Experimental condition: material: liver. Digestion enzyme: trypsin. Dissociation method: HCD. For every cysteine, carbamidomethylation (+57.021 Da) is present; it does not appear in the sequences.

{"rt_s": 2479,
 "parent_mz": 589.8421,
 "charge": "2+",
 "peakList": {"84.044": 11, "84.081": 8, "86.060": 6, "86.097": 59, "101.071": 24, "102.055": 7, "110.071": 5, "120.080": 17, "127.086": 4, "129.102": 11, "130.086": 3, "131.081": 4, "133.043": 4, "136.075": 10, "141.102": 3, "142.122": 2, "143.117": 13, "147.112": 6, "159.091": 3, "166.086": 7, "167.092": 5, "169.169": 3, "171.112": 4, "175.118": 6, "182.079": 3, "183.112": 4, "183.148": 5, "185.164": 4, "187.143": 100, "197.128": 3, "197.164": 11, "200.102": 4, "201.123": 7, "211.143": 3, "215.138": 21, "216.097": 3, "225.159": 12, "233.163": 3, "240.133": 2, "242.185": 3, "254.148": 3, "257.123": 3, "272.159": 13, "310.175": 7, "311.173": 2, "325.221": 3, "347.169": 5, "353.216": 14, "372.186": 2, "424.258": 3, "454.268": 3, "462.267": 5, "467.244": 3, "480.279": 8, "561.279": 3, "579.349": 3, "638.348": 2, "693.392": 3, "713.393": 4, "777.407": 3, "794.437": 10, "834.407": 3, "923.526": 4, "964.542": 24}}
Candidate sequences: {"TLGLTNVGIYK": "99%"}
Monoisotopic mass: 1177.6707 Da
Precursor mass error: -0.9 ppm
Measured neutral mass: 1177.670 Da
Cleavage: one end was not made by the enzyme
Order not shown by the fragments: T1-L2, G8-I9
Fragment annotation: {"147.112": "y1", "310.175": "y2", "480.279": "y4", "579.349": "y5", "693.392": "y6", "794.437": "y7", "454.268": "y8++", "964.542": "y9", "215.138": "b2", "272.159": "b3", "129.102": "y1-H2O", "130.086": "y1-NH3", "462.267": "y4-H2O", "777.407": "y7-NH3", "197.128": "b2-H2O", "254.148": "b3-H2O", "187.143": "a2", "143.117": "internal LG-CO", "171.112": "internal LG", "216.097": "internal TN", "372.186": "internal TNVG", "84.081": "imm K-NH3", "86.097": "imm L/I", "136.075": "imm Y"}